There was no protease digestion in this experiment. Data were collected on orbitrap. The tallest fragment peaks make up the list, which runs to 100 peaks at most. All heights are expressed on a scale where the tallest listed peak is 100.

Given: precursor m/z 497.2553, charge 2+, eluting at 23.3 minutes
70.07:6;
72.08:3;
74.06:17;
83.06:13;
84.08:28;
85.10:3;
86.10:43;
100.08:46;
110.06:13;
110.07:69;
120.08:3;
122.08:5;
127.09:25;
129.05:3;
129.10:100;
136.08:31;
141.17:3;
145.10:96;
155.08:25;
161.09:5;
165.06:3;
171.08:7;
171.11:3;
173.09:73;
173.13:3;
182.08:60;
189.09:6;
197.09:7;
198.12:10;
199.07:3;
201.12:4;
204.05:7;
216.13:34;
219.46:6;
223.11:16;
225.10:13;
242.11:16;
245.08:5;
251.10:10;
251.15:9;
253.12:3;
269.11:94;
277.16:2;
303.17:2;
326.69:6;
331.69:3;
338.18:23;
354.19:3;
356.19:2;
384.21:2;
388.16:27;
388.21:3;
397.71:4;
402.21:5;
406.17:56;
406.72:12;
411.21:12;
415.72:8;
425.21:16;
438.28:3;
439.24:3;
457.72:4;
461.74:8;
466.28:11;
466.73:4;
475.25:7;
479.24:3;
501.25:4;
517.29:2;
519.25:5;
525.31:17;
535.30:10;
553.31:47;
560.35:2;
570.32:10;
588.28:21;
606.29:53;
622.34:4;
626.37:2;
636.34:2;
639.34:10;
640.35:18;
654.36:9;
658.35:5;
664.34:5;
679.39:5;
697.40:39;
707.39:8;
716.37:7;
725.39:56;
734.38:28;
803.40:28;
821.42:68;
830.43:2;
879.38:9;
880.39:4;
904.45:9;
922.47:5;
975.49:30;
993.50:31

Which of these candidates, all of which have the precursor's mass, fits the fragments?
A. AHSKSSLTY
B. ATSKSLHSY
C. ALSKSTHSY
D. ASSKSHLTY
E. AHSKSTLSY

Answer: B (ATSKSLHSY).

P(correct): 99%
Fragment annotation:
- y1 +Y, 182.08
- y2 +S, 269.11
- y3 +H, 406.17
- y4 +L, 519.25
- y5 +S, 606.29
- y6 +K, 734.38
- y7 +S, 821.42
- y7++, 411.21
- y8 +T, 922.47
- y8++, 461.74
- b2 +AT, 173.09
- b5 +SKS, 475.25
- b7 +LH, 725.39
- b8++ +S, 406.72
- y2-H2O, 251.10
- y3-H2O, 388.16
- y4-H2O, 501.25
- y5-H2O, 588.28
- y6-H2O, 716.37
- y7-H2O, 803.40
- y7-H2O++, 402.21
- y8-H2O, 904.45
- b2-H2O, 155.08
- b3-H2O, 242.11
- b6-H2O, 570.32
- b7-H2O, 707.39
- b7-H2O++, 354.19
- b8-H2O++, 397.71
- a2, 145.10
- a7, 697.40
- precursor, 993.50
- int(TS-CO), 161.09
- int(TS-H2O), 171.08
- int(SL-CO), 173.13
- int(TS), 189.09
- int(SK-H2O), 198.12
- int(SL), 201.12
- int(SK), 216.13
- int(HS), 225.10
- int(LH), 251.15
- int(SKS), 303.17
- int(SLH), 338.18
- int(SLHS), 425.21
- int(KSLH), 466.28
- immonium T, 74.06
- immonium K-NH3, 84.08
- immonium L/I, 86.10
- immonium H, 110.07
- immonium Y, 136.08